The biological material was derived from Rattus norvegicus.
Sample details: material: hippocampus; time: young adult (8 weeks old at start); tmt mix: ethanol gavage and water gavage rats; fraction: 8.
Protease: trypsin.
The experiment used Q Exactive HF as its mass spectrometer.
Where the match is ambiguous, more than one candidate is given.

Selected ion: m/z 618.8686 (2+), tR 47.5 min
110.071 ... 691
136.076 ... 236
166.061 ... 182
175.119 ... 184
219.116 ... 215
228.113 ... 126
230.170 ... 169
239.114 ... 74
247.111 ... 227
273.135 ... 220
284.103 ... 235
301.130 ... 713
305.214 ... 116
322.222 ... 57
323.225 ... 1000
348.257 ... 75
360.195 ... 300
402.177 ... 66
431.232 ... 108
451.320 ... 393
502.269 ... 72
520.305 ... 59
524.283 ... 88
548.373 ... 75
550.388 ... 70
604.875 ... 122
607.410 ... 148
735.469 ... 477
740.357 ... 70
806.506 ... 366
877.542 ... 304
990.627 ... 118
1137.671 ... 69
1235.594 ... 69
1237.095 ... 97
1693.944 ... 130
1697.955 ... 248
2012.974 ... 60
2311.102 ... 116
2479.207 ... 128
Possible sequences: {"M(ox)VLAAAGGVK(tmtpro)": 0.99}
Molecular formula: C48[13C]7H98N12[15N]2O15S
Error: -0.5 ppm
Share of listed intensity explained: 35%
Bonds covered: 7 of 9
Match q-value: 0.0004
Protein match: Cytochrome b-c1 complex subunit 1, mitochondrial (Uqcrc1, Q68FY0)
Precursor neutral mass: 1235.723 Da
Order not fixed by the main ion series: M1-V2, A6-G7
Marked peaks:
451.320,y1
550.388,y2
607.410,y3
735.469,y5
806.506,y6
877.542,y7
990.627,y8
247.111,b2
360.195,b3
431.232,b4
502.269,b5
219.116,a2
305.214,tag ion